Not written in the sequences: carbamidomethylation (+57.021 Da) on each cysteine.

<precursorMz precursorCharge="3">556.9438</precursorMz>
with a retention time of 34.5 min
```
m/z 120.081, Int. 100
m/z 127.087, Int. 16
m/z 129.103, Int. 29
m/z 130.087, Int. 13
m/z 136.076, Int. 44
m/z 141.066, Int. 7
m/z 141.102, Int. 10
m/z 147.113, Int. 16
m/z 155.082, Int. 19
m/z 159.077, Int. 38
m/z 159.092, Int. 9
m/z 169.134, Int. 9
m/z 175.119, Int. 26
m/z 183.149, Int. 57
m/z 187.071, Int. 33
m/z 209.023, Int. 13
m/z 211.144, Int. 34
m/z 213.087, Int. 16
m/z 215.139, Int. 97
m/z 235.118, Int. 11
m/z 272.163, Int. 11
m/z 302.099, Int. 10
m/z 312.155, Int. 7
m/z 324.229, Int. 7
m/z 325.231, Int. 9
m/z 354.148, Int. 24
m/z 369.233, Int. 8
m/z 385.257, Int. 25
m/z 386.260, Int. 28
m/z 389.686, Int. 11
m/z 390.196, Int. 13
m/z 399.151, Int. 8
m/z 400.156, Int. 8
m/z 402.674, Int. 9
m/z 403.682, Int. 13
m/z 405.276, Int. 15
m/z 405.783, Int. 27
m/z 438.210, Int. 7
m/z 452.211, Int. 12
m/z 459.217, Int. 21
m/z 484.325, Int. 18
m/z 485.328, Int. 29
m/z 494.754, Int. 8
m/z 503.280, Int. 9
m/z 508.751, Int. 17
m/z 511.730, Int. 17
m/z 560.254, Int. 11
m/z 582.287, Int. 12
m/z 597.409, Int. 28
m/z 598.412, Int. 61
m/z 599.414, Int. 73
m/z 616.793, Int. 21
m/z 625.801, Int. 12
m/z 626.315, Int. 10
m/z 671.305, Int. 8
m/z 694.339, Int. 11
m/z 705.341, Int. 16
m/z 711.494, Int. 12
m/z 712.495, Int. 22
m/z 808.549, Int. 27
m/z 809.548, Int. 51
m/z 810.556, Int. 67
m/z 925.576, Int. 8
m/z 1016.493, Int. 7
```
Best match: LPHYGHPDVFSFGPV (prob. 0.99)
Mods: none
Calculated monoisotopic mass: 1667.8096 Da
Bond coverage: 8 of 14
Measured neutral mass: 1667.810 Da
Order not fixed by the main ion series: L1-P2, H3-H6, P7-D8, P14-V15
Peak identities: Imm-F = 120.081, Imm-Y = 136.076, a2 = 183.149, b2 = 211.144, y2 = 215.139, y3 = 272.163, PDV internal = 312.155, b8(2+) = 459.217, b9(2+) = 508.751, b10(2+) = 582.287, b11-18(2+) = 616.793, b11(2+) = 625.801, b6 = 705.341, b9 = 1016.493

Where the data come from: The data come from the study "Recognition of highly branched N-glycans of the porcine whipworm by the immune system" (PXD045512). The sample derives from Trichuris suis. Digested with trypsin. Run on Q Exactive.